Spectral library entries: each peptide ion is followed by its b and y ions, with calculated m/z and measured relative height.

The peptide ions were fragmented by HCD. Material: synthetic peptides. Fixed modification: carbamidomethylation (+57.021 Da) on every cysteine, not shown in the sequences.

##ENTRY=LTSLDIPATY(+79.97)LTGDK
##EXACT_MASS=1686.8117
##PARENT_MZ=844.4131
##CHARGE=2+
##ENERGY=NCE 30
1473.687(40) y13
1386.655(20) y12
1369.665(60) b12
1273.571(110) y11
1158.544(100) y10
1045.460(999) y9
948.407(60) y8
877.370(60) y7
776.323(30) y6
643.366(10) b6
533.293(20) y5
530.282(150) b5
523.234(90) y9++
420.209(40) y4
302.171(20) b3
215.139(70) b2
END

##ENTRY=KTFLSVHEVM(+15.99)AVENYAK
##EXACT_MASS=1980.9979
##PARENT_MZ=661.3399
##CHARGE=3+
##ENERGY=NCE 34
1306.610(280) y11
1259.645(80) b11
1169.551(280) y10
1040.508(240) y9
941.440(400) y8
927.459(240) y16++
918.453(40) b16++
876.935(280) y15++
813.462(200) b7
803.401(280) y14++
801.403(160) b14++
794.404(639) y7
746.859(200) y13++
744.382(120) b13++
723.367(400) y6
703.343(120) y12++
679.860(160) b12++
676.403(440) b6
653.808(440) y11++
630.326(400) b11++
624.299(559) y5
594.808(360) b10++
521.290(200) b9++
495.256(480) y4
490.302(80) b4
471.756(519) b8++
407.235(559) b7++
381.213(400) y3
230.150(200) b2
218.150(799) y2
147.113(999) y1
END

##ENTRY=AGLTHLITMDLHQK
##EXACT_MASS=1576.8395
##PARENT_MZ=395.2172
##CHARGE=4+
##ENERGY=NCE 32
1098.598(180) y9
985.514(210) y8
872.429(589) y7
771.382(519) y6
668.856(40) y11++
640.341(999) y5
618.332(100) y10++
593.341(100) b6
549.802(40) y9++
525.314(599) y4
493.260(60) y8++
480.257(80) b5
446.240(90) y11+++
436.718(120) y7++
412.557(50) y10+++
412.230(959) y3
386.195(120) y6++
320.674(90) y5++
275.171(350) y2
263.161(460) y4++
206.619(230) y3++
147.113(370) y1
129.066(320) b2
END

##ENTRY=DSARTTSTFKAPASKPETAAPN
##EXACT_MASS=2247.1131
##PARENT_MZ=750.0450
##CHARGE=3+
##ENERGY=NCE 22
1082.548(182) y11
1010.011(999) b20++
974.492(91) b19++
583.794(636) b11++
230.114(908) y2
END

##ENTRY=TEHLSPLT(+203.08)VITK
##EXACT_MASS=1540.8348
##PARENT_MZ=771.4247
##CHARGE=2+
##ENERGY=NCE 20
1294.689(30) b10
1174.693(150) y9
1061.609(400) y8
974.577(280) y7
764.440(10) y5
720.901(10) y11++
656.380(999) y10++
568.273(330) b5
481.241(480) b4
460.313(10) y4
368.156(200) b3
361.245(10) y3
248.160(50) y2
231.098(20) b2
END

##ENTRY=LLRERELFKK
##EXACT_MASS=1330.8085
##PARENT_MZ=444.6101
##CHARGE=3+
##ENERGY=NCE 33
910.547(20) b7
593.359(999) b9++
529.311(220) b8++
512.319(40) b4
455.777(150) b7++
399.235(180) b6++
383.277(20) b3
334.714(50) b5++
275.208(40) y2
227.175(20) b2
147.113(380) y1
END

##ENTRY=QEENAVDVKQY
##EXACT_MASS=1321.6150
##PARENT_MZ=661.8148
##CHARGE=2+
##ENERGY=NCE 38
1065.521(31) y9
936.479(62) y8
822.436(62) y7
786.326(78) b7
671.299(31) b6
652.330(265) y5
572.231(109) b5
537.303(265) y4
501.194(78) b4
438.235(999) y3
387.151(219) b3
310.140(562) y2
258.108(421) b2
182.081(484) y1
END

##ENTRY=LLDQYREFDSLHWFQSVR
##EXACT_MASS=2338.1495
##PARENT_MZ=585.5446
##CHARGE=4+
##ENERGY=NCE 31
1267.595(79) b10
959.485(105) y7
822.426(579) y6
775.873(13) y12++
742.696(552) y17+++
711.352(26) y11++
705.001(999) y16+++
689.330(26) b16+++
666.659(197) y15+++
637.817(26) y10++
636.346(434) y5
623.973(39) y14+++
580.304(131) y9++
536.788(13) y8++
489.278(131) y4
480.246(329) y7++
411.716(13) y6++
361.219(53) y3
342.202(13) b3
227.175(131) b2
175.119(79) y1
END

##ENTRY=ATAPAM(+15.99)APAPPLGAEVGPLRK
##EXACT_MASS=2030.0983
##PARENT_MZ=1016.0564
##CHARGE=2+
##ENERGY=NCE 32
1787.984(10) y18
1690.931(20) y17
1619.894(30) y16
1472.858(210) y15
1401.821(999) y14
1304.769(80) y13
1233.731(579) y12
1136.679(70) y11
1039.626(20) y10
930.014(60) y19++
926.542(60) y9
894.495(260) y18++
869.520(20) y8
845.969(20) y17++
810.451(30) y16++
798.483(20) y7
798.381(10) b9
736.933(40) y15++
727.344(20) b8
701.414(70) y14++
669.441(60) y6
630.292(60) b7
617.369(230) y12++
570.372(50) y5
568.843(20) y11++
559.254(40) b6
513.351(20) y4
412.219(20) b5
341.182(20) b4
END

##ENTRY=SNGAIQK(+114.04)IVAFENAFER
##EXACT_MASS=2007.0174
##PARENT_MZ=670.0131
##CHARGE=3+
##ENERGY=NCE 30
1437.749(20) y11
1195.611(130) y10
1096.611(50) b10
1082.526(480) y9
1025.574(40) b9
983.458(999) y8
926.505(160) b8
912.421(709) y7
903.979(50) y15++
875.468(20) y14++
839.949(50) y13++
813.421(190) b7
783.407(60) y12++
765.353(549) y6
719.378(80) y11++
636.310(559) y5
571.283(90) b6
548.809(20) b10++
541.767(20) y9++
522.267(170) y4
513.291(20) b9++
463.756(40) b8++
456.714(90) y7++
451.230(180) y3
443.225(110) b5
407.214(50) b7++
330.141(250) b4
304.162(70) y2
259.104(250) b3
202.082(250) b2
175.119(140) y1
END

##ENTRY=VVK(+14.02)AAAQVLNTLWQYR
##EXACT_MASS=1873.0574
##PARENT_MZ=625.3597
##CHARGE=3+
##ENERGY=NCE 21
1222.752(40) b12
1192.647(10) y9
1109.668(40) b11
1093.579(140) y8
1008.620(60) b10
980.495(659) y7
894.577(190) b9
866.452(250) y6
850.480(40) b15++
781.493(599) b8
768.948(50) b14++
765.404(310) y5
704.919(80) b13++
682.425(330) b7
652.320(999) y4
611.880(180) b12++
555.338(699) b11++
554.366(30) b6
547.293(70) y8++
504.814(140) b10++
490.751(100) y7++
483.329(10) b5
466.241(220) y3
447.792(300) b9++
433.730(40) y6++
391.250(509) b8++
383.206(40) y5++
341.716(160) b7++
341.255(10) b3
338.182(140) y2
326.664(40) y4++
199.144(10) b2
175.119(60) y1
END

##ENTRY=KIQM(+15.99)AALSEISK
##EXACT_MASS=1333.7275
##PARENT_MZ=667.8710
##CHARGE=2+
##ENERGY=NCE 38
1206.640(56) y11
1101.597(42) b10
1093.556(56) y10
988.513(267) b9
965.497(99) y9
859.471(99) b8
818.462(295) y8
772.439(155) b7
747.425(183) y7
676.388(225) y6
659.354(183) b6
588.317(70) b5
563.304(352) y5
547.282(42) y10++
476.271(127) y4
370.245(70) b3
347.229(310) y3
242.186(99) b2
234.145(999) y2
147.113(422) y1
END

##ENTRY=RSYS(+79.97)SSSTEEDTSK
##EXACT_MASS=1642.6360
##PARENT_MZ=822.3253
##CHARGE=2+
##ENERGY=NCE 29
1309.458(400) b11
1194.431(350) b10
1070.448(699) y10
1065.388(240) b9
936.346(160) b8
896.384(150) y8
708.305(360) y6
579.262(460) y5
450.219(470) y4
335.193(999) y3
244.140(190) b2
234.145(579) y2
147.113(370) y1
END

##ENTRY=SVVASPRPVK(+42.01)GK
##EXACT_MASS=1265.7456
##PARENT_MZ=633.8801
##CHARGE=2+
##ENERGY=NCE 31
1120.647(90) b11
1080.652(589) y10
1063.626(170) b10
981.584(819) y9
910.547(579) y8
893.520(110) b9
823.515(569) y7
726.462(20) y6
697.399(60) b7
590.364(70) y11++
540.830(999) y10++
532.317(30) b10++
491.296(250) y9++
455.777(170) y8++
447.264(10) b9++
444.245(40) b5
412.261(130) y7++
374.240(130) y3
357.213(120) b4
286.176(390) b3
204.134(190) y2
187.108(769) b2
147.113(80) y1
END